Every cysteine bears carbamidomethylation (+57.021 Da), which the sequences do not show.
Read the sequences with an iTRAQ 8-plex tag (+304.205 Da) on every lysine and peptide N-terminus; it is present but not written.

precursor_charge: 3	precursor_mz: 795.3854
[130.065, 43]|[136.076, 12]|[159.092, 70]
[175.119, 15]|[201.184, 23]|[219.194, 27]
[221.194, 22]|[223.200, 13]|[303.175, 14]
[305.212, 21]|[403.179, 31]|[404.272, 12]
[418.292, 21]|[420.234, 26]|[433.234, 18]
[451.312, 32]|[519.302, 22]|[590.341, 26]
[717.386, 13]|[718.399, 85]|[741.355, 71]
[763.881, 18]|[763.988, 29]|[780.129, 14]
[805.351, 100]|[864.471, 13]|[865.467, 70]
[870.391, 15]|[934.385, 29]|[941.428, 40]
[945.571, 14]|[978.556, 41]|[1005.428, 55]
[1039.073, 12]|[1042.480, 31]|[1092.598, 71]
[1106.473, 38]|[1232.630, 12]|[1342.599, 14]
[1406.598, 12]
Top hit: DVAQFLNWTAEPEM[Oxidation]EQR - firm
Theoretical neutral mass: 2383.1421 Da
Matched intensity: 66%
Cleavages seen: 13 of 16
From protein: Cytochrome c domain-containing protein (PTTT1_LOCUS52094, A0A8J9SJG0)
Species: Phaeodactylum tricornutum
Stretches of unproven order: P12-E15
Fragment assignments: y1 = 175.119 | y2 = 303.175 | y6 = 805.351 | y6^2 = 403.179 | y7 = 934.385 | y8 = 1005.428 | y9 = 1106.473 | y11 = 1406.598 | b1 = 420.234 | b2 = 519.302 | b3 = 590.341 | b4 = 718.399 | b5 = 865.467 | b6 = 978.556 | b7 = 1092.598 | y7-CH4SO = 870.391 | y8-CH4SO = 941.428 | y9-CH4SO = 1042.480 | y11-CH4SO = 1342.599 | imm(W) = 159.092 | cleaved tag = 305.212

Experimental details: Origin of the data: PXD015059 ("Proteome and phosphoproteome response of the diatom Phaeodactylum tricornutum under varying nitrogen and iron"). Species sampled: Phaeodactylum tricornutum. Sample conditions: material: cells. Digestion: trypsin. Spectra were acquired on LTQ Orbitrap Velos.